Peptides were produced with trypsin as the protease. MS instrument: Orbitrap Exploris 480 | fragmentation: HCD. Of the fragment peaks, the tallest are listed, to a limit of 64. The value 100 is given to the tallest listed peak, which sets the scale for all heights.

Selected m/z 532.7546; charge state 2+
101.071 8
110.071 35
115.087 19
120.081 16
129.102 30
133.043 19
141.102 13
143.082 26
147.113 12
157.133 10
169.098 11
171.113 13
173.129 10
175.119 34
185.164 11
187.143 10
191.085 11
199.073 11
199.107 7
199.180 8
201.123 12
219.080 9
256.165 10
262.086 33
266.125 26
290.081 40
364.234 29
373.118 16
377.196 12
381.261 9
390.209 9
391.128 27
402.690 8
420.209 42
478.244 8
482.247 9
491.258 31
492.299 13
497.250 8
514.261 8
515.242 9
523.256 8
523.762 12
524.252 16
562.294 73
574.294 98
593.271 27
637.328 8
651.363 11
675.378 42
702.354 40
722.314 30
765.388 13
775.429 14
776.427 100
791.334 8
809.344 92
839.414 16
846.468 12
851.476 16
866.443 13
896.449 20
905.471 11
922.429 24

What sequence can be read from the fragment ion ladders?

Since the precursor at m/z 532.7546 has charge 2+, its neutral mass is 1063.495 Da.

y series, C-terminal end first, starting from the mass of water plus a proton (19.018):
y1 175.119: +156.101 = R
y3 377.196: +202.077 = a mass that would fit A + M, or D + S, or T + T
y5 593.271: +216.075 = a mass that would fit D + T, or E + S
y6 722.314: +129.043 = E
y7 809.344: +87.030 = S
y8 922.429: +113.085 = L/I
End of the y ladder to MH+: 142.07 = a mass that would fit A + A

b-ion ladder, read starting at the N-terminus, from a single proton (1.007):
b2 143.082: +142.075 = a mass that would fit A + A
b3 256.165: +113.083 = L/I

What the steps support is [142.075 Da]LSE[216.075 Da][202.077 Da]R; they leave the rest open. Mass does not tell L from I, so L stands for either.

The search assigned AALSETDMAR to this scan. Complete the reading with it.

AA weighs 142.074, for the gap of 142.075.
TD weighs 216.075, for the gap of 216.075.
MA weighs 202.078, for the gap of 202.077.
Total: 1063.497 Da calculated, 1063.495 Da from the precursor.

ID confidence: 0.98
Ion assignments: {"a2": 115.087, "b2": 143.082, "y1": 175.119, "b3": 256.165, "y3": 377.196, "y5": 593.271, "y6": 722.314, "y7-H2O": 791.334, "y7": 809.344, "y8": 922.429}